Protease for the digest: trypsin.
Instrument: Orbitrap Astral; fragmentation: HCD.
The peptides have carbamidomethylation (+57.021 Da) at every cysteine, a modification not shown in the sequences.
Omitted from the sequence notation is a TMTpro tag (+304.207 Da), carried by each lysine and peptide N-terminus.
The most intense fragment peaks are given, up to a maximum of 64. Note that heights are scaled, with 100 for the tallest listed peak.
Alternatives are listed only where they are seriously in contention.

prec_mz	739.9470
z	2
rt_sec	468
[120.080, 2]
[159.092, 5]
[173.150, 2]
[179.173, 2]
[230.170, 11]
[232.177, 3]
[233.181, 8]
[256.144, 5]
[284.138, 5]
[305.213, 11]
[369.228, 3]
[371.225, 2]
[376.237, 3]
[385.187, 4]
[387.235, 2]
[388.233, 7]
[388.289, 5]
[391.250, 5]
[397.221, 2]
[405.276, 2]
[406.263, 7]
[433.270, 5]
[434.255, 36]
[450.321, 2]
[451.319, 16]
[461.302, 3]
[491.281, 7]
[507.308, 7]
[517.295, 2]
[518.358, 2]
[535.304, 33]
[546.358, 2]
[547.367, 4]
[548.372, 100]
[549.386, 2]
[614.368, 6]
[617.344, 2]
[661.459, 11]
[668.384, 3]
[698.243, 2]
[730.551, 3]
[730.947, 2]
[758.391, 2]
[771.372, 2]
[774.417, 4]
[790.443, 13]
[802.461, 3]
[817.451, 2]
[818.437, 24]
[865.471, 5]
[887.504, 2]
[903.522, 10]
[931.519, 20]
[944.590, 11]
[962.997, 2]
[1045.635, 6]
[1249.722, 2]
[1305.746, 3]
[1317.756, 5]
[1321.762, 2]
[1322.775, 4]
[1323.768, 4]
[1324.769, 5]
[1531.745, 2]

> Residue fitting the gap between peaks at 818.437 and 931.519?
Measured gap 113.082 versus residue mass 113.084: a match to leucine or isoleucine (L/I).

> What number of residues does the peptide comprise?
Residues: 7.

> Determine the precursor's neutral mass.
1477.879 Da, from (m/z − 1.00728) × 2.

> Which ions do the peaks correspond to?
[(159.092, "immonium W"), (256.144, "int(PW-CO)"), (284.138, "int(PW)"), (305.213, "tag ion"), (385.187, "int(TPW)"), (397.221, "int(PWL)"), (406.263, "a1+"), (434.255, "b1+"), (451.319, "y1+"), (507.308, "a2+"), (517.295, "b2-H2O+"), (535.304, "b2+"), (548.372, "y2+"), (661.459, "y3+"), (730.947, "precursor-H2O++"), (790.443, "a4+"), (818.437, "b4+"), (903.522, "a5+"), (931.519, "b5+"), (944.590, "y5+"), (1045.635, "y6+")]

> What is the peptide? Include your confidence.
ETPWLPK
Assignment confidence: very likely, 95%
Other candidates: nothing close